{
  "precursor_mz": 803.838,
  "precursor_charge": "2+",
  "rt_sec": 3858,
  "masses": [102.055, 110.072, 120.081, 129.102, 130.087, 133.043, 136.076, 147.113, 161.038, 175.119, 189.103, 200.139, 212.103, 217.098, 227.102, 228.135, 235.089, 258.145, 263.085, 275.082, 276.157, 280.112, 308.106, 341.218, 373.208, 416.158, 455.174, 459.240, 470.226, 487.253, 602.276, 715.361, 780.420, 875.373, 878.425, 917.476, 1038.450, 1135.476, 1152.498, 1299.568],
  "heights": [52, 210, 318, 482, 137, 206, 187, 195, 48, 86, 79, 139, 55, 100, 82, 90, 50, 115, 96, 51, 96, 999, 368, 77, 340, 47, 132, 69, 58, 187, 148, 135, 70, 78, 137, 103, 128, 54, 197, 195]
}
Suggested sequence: C(+57.02)FFNC(+57.02)YLDNPEK
How sure: confident
Alternative assignments: nothing close
Modifications: carbamidomethylation on C1 and carbamidomethylation on C5
Elemental formula: C71H99N17O22S2
Protein: Acyl-coenzyme A synthetase ACSM5, mitochondrial (ACSM5, Q6NUN0)
Species: Homo sapiens
Precursor neutral mass: 1605.661 Da
Fragment matches:
m/z 102.06: imm(E)
m/z 120.08: imm(F)
m/z 129.10: y1-H2O
m/z 130.09: y1-NH3
m/z 133.04: a1
m/z 136.08: imm(Y)
m/z 147.11: y1
m/z 212.10: int(NP)
m/z 227.10: int(PE)
m/z 258.15: y2-H2O
m/z 275.08: int(NC(+57.02))
m/z 276.16: y2
m/z 280.11: a2
m/z 308.11: b2
m/z 373.21: y3
m/z 455.17: b3
m/z 470.23: y4-NH3
m/z 487.25: y4
m/z 602.28: y5
m/z 715.36: y6
m/z 878.43: y7
m/z 1038.45: y8
m/z 1135.48: y9-NH3
m/z 1152.50: y9
m/z 1299.57: y10

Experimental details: The biological source of the sample is Homo sapiens. The sample: material: liver tissue; method: LC-MS/MS, Q Exactive HF. Fragmentation was carried out by HCD.